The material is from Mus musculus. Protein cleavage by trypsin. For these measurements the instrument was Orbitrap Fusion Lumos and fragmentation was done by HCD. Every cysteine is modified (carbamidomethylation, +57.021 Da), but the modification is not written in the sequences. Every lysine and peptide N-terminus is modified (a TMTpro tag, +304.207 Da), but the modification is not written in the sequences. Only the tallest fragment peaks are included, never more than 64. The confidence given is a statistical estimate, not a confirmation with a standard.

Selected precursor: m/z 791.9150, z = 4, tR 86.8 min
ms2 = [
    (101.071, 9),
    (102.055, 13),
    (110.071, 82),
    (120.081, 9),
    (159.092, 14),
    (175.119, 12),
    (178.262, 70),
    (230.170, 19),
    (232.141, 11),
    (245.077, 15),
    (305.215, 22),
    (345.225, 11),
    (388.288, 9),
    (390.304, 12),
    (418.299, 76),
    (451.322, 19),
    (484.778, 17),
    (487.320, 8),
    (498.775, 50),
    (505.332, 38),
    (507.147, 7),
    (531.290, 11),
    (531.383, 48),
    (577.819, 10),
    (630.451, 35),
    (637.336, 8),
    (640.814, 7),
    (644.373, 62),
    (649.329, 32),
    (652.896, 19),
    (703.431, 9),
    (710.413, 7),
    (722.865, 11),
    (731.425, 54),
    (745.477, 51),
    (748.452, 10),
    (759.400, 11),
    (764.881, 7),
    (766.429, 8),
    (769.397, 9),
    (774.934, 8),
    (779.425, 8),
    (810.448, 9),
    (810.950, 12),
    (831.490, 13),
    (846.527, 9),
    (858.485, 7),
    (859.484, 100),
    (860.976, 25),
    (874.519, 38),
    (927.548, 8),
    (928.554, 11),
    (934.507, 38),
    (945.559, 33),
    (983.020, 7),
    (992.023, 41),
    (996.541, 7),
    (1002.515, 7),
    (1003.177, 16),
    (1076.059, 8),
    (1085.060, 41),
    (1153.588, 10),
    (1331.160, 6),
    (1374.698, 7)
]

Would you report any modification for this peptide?
Negative.

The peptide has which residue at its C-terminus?
R = arginine.

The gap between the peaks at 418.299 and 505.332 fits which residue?
The gap is 87.033, which matches serine (S), residue mass 87.032.

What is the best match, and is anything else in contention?
* ISPEQHWDFTAEDLKDLGEIGR (prob. 90%)

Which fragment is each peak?
175.119 y1 | 232.141 y2 | 345.225 y3 | 531.290 y5 | 644.373 y6 | 759.400 y7 | 652.896 y9^2+ | 710.413 y10^2+ | 774.934 y11^2+ | 810.448 y12^2+ | 860.976 y13^2+ | 934.507 y14^2+ | 992.023 y15^2+ | 1085.060 y16^2+ | 1153.588 y17^2+ | 769.397 y17^3+ | 418.299 b1 | 505.332 b2 | 731.425 b4 | 859.484 b5 | 996.541 b6 | 498.775 b6^2+ | 649.329 b8^2+ | 722.865 b9^2+ | 983.020 y15-H2O^2+ | 1076.059 y16-H2O^2+ | 487.320 b2-H2O | 640.814 b8-NH3^2+ | 390.304 a1 | 703.431 a4 | 831.490 a5 | 245.077 int. ED | 101.071 immonium Q | 102.055 immonium E | 110.071 immonium H | 120.081 immonium F | 159.092 immonium W | 305.215 tag ion | 810.950 y12^2+ iso1

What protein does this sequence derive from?
Dual specificity mitogen-activated protein kinase kinase 4 (Map2k4, P47809), residues 87 to 108.

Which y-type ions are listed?
y1, y2, y3, y5, y6, y7, y9, y10, y11, y12, y13, y14, y15, y16 and y17.

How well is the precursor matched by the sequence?
The calculated m/z equals 791.9182; accordingly, the error equals -4.0 ppm.

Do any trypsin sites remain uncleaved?
1, after K15.